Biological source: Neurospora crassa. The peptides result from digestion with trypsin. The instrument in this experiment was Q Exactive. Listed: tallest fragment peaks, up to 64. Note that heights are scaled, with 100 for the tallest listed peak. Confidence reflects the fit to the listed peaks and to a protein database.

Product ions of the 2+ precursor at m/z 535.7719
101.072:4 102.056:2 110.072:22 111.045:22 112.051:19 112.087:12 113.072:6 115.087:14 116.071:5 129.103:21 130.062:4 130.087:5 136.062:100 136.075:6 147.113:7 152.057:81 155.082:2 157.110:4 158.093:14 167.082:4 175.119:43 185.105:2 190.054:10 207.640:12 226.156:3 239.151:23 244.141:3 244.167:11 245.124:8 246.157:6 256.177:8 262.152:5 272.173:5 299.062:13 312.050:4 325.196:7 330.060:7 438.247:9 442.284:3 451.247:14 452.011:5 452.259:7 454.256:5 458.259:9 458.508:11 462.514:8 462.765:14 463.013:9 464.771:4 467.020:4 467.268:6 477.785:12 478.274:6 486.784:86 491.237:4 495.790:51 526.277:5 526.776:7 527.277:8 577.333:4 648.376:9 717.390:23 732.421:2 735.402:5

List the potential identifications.
VRS(ph)ATTLSR (99%)

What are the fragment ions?
- imm R-NH3, 112.087
- y1-H2O, 157.110
- y1-NH3, 158.093
- y1, 175.119
- b2-NH3, 239.151
- y2-H2O, 244.141
- y2-NH3, 245.124
- b2, 256.177
- y2, 262.152
- b3-H3PO4, 325.196
- prec-H3PO4++, 486.784
- prec-H2O++, 526.776
- prec-H2O++ isotope, 527.277
- y5, 577.333
- y6, 648.376
- y7-H3PO4, 717.390

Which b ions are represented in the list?
b2.

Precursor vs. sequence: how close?
Taking 535.7713 as the calculated m/z, the error equals +1.0 ppm.

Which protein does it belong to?
Polarized growth protein Boi2 (NCU06648, Q7S7I3), residues 505 to 513.

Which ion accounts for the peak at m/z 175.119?
m/z 175.119 is identified as y1, representing the last residue (R), charge 1+.